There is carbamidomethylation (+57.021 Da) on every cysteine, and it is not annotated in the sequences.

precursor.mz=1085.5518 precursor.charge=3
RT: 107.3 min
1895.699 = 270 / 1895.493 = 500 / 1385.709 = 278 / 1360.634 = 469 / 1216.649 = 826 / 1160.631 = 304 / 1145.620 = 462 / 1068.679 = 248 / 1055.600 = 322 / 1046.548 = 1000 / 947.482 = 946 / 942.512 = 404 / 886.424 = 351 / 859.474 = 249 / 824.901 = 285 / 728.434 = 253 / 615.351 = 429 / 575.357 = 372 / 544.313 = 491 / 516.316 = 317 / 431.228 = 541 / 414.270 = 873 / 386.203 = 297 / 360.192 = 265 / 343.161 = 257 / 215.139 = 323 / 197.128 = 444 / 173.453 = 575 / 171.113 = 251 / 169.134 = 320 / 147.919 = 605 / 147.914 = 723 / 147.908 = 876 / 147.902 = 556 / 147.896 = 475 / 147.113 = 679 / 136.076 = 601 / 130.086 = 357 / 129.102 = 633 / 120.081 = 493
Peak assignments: {"y1+": 147.113, "y4+": 516.316, "y8+": 947.482, "y9+": 1046.548, "y10+": 1145.620, "y11+": 1216.649, "b5+": 544.313, "b6+": 615.351, "b7+": 728.434, "b8+": 859.474, "y1-H2O+": 129.102, "y1-NH3+": 130.086, "y3-NH3+": 386.203, "y15-NH3++": 824.901, "b9-H2O+": 942.512, "b10-H2O+": 1055.600, "PV-CO internal": 169.134, "AV internal": 171.113, "PV internal": 197.128, "TL internal": 215.139, "PVY internal": 360.192, "PVYA internal": 431.228, "immonium F": 120.081, "immonium Y": 136.076}
Match: ALPVYAIMTLAATGSEMNGFAVVTNDTIQQK, 90%
Chemical formula: C143H232N36O46S2
Precursor mass error: -0.8 ppm
Share of listed intensity explained: 59%
Bond coverage: 10 of 30
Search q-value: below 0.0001
Protein's organism: Sulfurospirillum multivorans

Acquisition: The study's record names Sulfurospirillum multivorans and Sulfurospirillum cavolei NBRC 109482. Experimental condition: material: cells; extract: crude extract, short SDS gel cleanup. Digestion: trypsin. MS instrument: Orbitrap Fusion | fragmentation: HCD.